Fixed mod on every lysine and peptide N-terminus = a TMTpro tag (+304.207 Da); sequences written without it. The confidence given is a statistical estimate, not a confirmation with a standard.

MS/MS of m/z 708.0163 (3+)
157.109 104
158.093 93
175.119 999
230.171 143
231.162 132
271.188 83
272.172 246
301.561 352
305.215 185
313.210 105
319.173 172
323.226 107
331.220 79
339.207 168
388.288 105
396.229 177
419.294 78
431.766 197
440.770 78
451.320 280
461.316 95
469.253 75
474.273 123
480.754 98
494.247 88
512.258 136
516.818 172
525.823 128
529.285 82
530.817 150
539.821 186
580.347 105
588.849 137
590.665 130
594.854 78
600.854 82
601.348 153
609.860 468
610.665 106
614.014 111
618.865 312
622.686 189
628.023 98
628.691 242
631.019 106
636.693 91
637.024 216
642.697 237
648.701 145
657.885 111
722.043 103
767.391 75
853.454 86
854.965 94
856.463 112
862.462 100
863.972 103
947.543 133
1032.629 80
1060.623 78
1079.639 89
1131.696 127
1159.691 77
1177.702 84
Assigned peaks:
m/z 175.119: y1
m/z 331.220: y2
m/z 461.316: b1
m/z 231.162: b1 2+
m/z 157.109: y1-H2O
m/z 158.093: y1-NH3
m/z 313.210: y2-H2O
m/z 529.285: y4-H3PO4
m/z 767.391: y6-H3PO4
m/z 339.207: b3-H3PO4 2+
m/z 396.229: b4-H3PO4 2+
m/z 947.543: b6-H3PO4
m/z 474.273: b6-H3PO4 2+
m/z 1060.623: b7-H3PO4
m/z 530.817: b7-H3PO4 2+
m/z 1159.691: b8-H3PO4
m/z 580.347: b8-H3PO4 2+
m/z 305.215: cleaved tag
Match: RFS(+79.97)NVGLVHTS(+79.97)ERR
Reliability: 85%
Also possible: RFS(+79.97)NVGLVHT(+79.97)SERR (prob. 15%)
PTMs: phosphorylation on S3 and phosphorylation on S11 | Formula: C78[13C]7H143N27[15N]2O30P2 | Calculated monoisotopic mass: 2121.0206 Da | Mass error: +3.0 ppm | Organism: Mus musculus | Stretches of unproven order: F2-E12

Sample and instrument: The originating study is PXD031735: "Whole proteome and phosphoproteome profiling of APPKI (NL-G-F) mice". The sample comes from Mus musculus. Experimental condition: material: brain. Protein cleavage by trypsin. Data were collected with HCD fragmentation on Q Exactive HF.